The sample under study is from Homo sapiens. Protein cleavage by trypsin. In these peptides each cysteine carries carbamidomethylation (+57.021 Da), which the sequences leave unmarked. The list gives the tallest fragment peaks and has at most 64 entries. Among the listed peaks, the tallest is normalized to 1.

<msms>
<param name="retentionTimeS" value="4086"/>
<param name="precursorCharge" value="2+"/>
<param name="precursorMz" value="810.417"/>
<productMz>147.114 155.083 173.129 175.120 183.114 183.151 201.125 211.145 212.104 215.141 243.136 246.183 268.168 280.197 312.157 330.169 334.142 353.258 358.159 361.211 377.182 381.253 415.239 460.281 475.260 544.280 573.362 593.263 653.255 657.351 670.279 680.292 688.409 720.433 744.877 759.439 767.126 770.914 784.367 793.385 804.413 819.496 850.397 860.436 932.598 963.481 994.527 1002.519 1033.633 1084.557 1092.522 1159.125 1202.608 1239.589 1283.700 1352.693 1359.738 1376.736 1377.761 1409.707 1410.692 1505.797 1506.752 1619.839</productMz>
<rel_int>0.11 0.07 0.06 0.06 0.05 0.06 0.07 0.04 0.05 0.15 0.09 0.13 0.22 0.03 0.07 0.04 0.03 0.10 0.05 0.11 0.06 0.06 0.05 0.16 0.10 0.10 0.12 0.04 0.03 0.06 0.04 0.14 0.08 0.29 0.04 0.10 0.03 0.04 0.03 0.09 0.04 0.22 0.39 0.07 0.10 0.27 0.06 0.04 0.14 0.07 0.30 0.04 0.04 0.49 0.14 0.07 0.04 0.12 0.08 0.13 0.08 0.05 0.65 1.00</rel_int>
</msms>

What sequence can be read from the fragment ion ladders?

At charge 2+, a precursor m/z of 810.417 gives a neutral mass of 1618.819 Da.

Here is the y series, read from the C-terminus and starting from water plus a proton (19.018):
y1 175.120: +156.102 = R
y3 377.182: +202.062 = a gap that fits A + M, or D + S (order open)
y5 593.263: +216.081 = a gap that fits D + T, or E + S (order open)
y6 680.292: +87.029 = S
y7 793.385: +113.093 = L/I
y8 850.397: +57.012 = G
y9 963.481: +113.084 = L/I
y10 1092.522: +129.041 = E
y11 1239.589: +147.067 = F
y12 1352.693: +113.104 = L/I
y13 1409.707: +57.014 = G
y14 1506.752: +97.045 = P
Intact peptide (MH+) less the final y ion: 113.07 = L/I

b series, N-terminal residue first, counted from a proton (1.007):
b2 211.145: +210.138 = a gap that fits L/I + P (order open)
b3 268.168: +57.023 = G
b4 381.253: +113.085 = L/I

Together the steps give LPGLFELGLS(216.081 Da)(202.062 Da)R, with each open stretch written as its mass. Any L could be I.

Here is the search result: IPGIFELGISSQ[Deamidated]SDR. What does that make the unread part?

SQ[Deamidated] accounts for the 216.081 gap (calc. 216.075).
SD accounts for the 202.062 gap (calc. 202.059).
Whole peptide: calculated 1618.820 Da, measured 1618.819.

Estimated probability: 0.95
Peak identities:
- 175.120: y1
- 183.151: a2
- 211.145: b2
- 268.168: b3
- 353.258: a4
- 377.182: y3
- 381.253: b4
- 415.239: internal-PGIF
- 544.280: internal-PGIFE
- 593.263: y5
- 680.292: y6
- 744.877: y14-18^2
- 793.385: y7
- 850.397: y8
- 963.481: y9
- 1092.522: y10
- 1239.589: y11
- 1352.693: y12
- 1409.707: y13
- 1506.752: y14
- 1619.839: prec